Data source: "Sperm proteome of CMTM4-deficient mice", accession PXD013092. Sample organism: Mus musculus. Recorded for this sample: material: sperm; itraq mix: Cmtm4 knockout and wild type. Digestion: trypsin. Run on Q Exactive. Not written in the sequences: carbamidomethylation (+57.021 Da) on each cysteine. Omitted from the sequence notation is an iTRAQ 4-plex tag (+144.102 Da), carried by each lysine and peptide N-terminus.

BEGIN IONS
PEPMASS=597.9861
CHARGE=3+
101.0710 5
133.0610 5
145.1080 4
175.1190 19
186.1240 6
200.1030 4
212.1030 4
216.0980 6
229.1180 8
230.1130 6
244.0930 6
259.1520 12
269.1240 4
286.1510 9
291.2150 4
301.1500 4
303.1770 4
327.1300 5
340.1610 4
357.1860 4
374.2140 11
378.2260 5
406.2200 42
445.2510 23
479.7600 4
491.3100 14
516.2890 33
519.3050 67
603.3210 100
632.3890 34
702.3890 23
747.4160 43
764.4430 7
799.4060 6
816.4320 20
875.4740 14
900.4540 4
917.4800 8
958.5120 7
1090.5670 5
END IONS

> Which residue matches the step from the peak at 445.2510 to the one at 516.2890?
The distance between the peaks is 71.0380, which fits the residue mass of alanine (A), 71.0371.

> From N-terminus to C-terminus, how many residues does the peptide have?
Number of residues: 15.

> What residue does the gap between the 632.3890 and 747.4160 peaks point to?
The gap amounts to 115.0270; the matching residue is aspartate (D) at residue mass 115.0269.

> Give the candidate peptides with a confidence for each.
NFILDQTNVSAAAQR (99%)

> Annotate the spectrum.
101.0710 [immonium Q]; 145.1080 [tag ion]; 175.1190 [y1]; 200.1030 [internal-AQ]; 212.1030 [internal-QT-H2O]; 216.0980 [internal-TN]; 229.1180 [internal-LD]; 230.1130 [internal-QT]; 244.0930 [internal-DQ]; 259.1520 [b1]; 286.1510 [y2-NH3]; 301.1500 [internal-NVS]; 303.1770 [y2]; 357.1860 [y3-NH3]; 374.2140 [y3]; 378.2260 [a2]; 406.2200 [b2]; 445.2510 [y4]; 491.3100 [a3]; 516.2890 [y5]; 519.3050 [b3]; 603.3210 [y6]; 632.3890 [b4]; 702.3890 [y7]; 747.4160 [b5]; 799.4060 [y8-NH3]; 816.4320 [y8]; 875.4740 [b6]; 900.4540 [y9-NH3]; 917.4800 [y9]; 958.5120 [b7-H2O]; 1090.5670 [b8]

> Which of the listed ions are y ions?
y1, y2, y3, y4, y5, y6, y7, y8 and y9.

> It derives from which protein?
Heterogeneous nuclear ribonucleoprotein U (Hnrnpu, Q8VEK3), residues 552 to 566.

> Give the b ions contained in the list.
b1, b2, b3, b4, b5, b6 and b8.

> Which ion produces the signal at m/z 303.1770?
Peak m/z 303.1770 -> y2: the last 2 residues (QR), charge 1+.